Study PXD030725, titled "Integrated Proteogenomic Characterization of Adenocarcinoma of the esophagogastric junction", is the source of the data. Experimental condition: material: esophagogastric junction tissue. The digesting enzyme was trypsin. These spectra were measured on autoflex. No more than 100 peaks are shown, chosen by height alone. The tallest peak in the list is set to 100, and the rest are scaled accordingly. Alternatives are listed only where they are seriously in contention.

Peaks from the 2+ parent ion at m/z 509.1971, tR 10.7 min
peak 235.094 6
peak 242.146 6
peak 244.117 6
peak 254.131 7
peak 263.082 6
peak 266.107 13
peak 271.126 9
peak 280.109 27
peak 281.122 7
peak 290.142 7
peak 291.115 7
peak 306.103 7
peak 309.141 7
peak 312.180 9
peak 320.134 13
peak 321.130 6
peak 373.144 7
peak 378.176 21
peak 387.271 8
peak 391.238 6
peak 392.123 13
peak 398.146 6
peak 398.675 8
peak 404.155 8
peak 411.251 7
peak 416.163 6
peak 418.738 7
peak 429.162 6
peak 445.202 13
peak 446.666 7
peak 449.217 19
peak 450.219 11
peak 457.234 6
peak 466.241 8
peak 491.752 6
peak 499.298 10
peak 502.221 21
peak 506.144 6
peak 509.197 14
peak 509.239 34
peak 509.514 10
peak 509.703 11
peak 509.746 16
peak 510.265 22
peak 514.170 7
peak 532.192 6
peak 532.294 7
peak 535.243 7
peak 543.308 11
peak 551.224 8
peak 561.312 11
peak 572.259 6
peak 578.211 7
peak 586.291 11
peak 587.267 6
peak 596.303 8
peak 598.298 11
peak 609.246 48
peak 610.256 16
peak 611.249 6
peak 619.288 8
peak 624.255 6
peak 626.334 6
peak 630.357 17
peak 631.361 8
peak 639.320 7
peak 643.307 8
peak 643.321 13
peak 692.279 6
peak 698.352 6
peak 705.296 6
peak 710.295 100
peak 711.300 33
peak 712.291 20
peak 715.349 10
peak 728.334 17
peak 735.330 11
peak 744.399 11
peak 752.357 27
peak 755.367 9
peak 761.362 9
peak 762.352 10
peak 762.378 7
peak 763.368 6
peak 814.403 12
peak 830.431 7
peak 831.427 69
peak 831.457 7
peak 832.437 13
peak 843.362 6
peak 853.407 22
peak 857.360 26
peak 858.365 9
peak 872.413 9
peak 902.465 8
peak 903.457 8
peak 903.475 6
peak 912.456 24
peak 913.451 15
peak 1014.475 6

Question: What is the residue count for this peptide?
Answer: Peptide length = 8 residues.

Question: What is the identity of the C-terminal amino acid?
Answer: The residue is lysine (K).

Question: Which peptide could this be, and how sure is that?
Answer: C[Carbamidomethyl]FTC[Carbamidomethyl]AAC[Carbamidomethyl]K
Estimated confidence: 0.99
Other candidates: n/a

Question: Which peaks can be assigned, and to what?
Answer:
a2 280.109
y3 378.176
internal-TC[Carbamidomethyl]AA 404.155
y4 449.217
y4+i 450.219
precursor²⁺ 509.197
precursor²⁺+i 509.703
y5 609.246
y6-H2O 692.279
y6 710.295
y6+i 711.300
y7 857.360
y7+i 858.365

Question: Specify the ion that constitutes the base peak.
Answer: The ion observed at m/z 710.295 is y6. It represents the last 6 residues (TCAACK), charge 1+.

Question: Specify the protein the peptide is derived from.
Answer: PDZ and LIM domain protein 7 (PDLIM7, Q9NR12), residues 364 to 371.

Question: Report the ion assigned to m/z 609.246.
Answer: At m/z 609.246 the ion is y5, which denotes the last 5 residues (CAACK), charge 1+.